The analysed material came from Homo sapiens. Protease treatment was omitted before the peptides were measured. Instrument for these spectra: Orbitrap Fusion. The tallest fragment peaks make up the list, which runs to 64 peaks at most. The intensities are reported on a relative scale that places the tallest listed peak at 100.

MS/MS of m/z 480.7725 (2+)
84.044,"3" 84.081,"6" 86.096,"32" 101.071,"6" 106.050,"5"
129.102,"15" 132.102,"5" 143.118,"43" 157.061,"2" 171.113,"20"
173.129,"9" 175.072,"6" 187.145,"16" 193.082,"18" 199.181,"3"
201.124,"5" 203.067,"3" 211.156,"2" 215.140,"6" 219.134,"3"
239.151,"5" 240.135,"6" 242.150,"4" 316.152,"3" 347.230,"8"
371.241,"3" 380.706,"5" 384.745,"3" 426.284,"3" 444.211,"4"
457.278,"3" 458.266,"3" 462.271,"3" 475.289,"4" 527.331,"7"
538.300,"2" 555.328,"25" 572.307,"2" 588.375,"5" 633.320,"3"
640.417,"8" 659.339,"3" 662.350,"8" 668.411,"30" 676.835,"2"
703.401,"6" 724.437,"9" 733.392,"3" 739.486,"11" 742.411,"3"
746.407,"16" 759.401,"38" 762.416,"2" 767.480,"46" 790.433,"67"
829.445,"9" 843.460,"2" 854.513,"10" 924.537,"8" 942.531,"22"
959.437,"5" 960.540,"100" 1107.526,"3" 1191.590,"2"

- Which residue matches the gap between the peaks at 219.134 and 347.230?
  The difference is 128.096, which corresponds to lysine (K), residue mass 128.095.

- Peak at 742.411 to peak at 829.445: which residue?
  Observed 87.034, residue mass 87.032, matched to serine (S).

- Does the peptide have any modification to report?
  No.

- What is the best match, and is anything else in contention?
  AVSDLQKSL
Match probability: 99%

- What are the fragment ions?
  parent = 960.540 | y7 = 790.433 | a2 = 143.118 | Imm-L/I = 86.096 | b2 = 171.113 | b8 = 829.445 | y3 = 347.230 | y6 = 703.401 | Imm-K-NH3 = 84.081 | Imm-Q = 101.071 | b3-H2O = 240.135 | y2-H2O = 201.124 | y5 = 588.375 | y1 = 132.102 | y4 = 475.289 | internal SDLQ = 444.211 | y2 = 219.134 | y4-NH3 = 458.266 | internal SDL = 316.152 | b7 = 742.411 | Imm-Q-NH3 = 84.044 | y4-H2O = 457.278
Likely also present: RVVAELVSS (2+, m/z 480.28): y1 = 106.050 | y2 = 193.082 | b4 = 426.284 | b5 = 555.328 | b6 = 668.411 | b7 = 767.480 | b8 = 854.513